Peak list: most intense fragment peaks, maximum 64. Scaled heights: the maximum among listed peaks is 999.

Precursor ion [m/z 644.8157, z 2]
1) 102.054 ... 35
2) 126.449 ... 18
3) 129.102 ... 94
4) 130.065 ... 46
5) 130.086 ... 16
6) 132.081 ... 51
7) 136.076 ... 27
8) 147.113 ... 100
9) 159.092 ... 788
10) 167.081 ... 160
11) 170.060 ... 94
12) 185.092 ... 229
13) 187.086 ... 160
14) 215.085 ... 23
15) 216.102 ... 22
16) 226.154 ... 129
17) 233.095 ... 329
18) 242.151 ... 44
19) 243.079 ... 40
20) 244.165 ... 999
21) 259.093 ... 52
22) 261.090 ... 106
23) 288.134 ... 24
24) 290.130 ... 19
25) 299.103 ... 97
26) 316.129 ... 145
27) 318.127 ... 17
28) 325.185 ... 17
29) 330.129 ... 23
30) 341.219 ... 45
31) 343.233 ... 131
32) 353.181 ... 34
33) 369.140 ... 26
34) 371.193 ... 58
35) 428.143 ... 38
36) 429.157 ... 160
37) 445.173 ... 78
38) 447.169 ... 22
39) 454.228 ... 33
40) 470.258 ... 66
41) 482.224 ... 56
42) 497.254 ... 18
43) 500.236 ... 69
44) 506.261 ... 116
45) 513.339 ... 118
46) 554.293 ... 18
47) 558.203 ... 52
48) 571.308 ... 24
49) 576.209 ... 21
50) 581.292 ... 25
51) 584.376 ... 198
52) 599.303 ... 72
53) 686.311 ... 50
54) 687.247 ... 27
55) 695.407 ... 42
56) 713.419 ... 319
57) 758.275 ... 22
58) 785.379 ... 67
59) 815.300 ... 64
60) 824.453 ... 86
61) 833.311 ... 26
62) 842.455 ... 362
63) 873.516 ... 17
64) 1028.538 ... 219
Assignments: {"147.113": "y1 +K", "244.165": "y2 +P", "343.233": "y3 +V", "513.339": "y5 +GL", "584.376": "y6 +A", "713.419": "y7 +E", "842.455": "y8 +E", "1028.538": "y9 +W", "261.090": "b2 +EM", "447.169": "b3 +W", "576.209": "b4 +E", "833.311": "b7 +EAG", "129.102": "y1-H2O", "130.086": "y1-NH3", "226.154": "y2-H2O", "695.407": "y7-H2O", "824.453": "y8-H2O", "506.261": "y9-NH3^2", "243.079": "b2-H2O", "429.157": "b3-H2O", "558.203": "b4-H2O", "687.247": "b5-H2O", "758.275": "b6-H2O", "815.300": "b7-H2O", "102.054": "a1", "233.095": "a2", "242.151": "int(AGL)", "259.093": "int(EE)", "288.134": "int(WE-CO)", "290.130": "int(MW-CO)", "316.129": "int(WE)", "318.127": "int(MW)", "330.129": "int(EEA)", "341.219": "int(AGLV)", "371.193": "int(EAGL)", "445.173": "int(WEE)", "159.092": "immonium W"}
Top hit: EMWEEAGLVPK (prob. 99%)
Modifications: none
Chemical formula: C58H89N13O18S
Calculated mass: 1287.6169 Da
Mass error: -0.1 ppm
Explained intensity: 77%
Bond coverage: 9 of 10
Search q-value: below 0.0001
Protein match: Nudix hydrolase domain-containing protein (SMACR_09214, A0A8S8ZK52)
Location: 99-109
Organism: Sordaria macrospora
Order not fixed by the main ion series: E1-M2

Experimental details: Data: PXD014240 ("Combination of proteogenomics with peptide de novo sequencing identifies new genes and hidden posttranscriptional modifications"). Derived from Sordaria macrospora. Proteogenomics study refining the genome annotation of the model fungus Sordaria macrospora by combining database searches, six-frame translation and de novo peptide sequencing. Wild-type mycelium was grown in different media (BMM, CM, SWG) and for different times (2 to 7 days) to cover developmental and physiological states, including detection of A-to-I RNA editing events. Recorded for this sample: strain: R19027 (wild type); genotype: wild type; genome: PRJNA391581; material: mycelium; time: 7 days; medium: BMM liquid medium; method: trypsin digestion, pH 8. Enzyme: trypsin.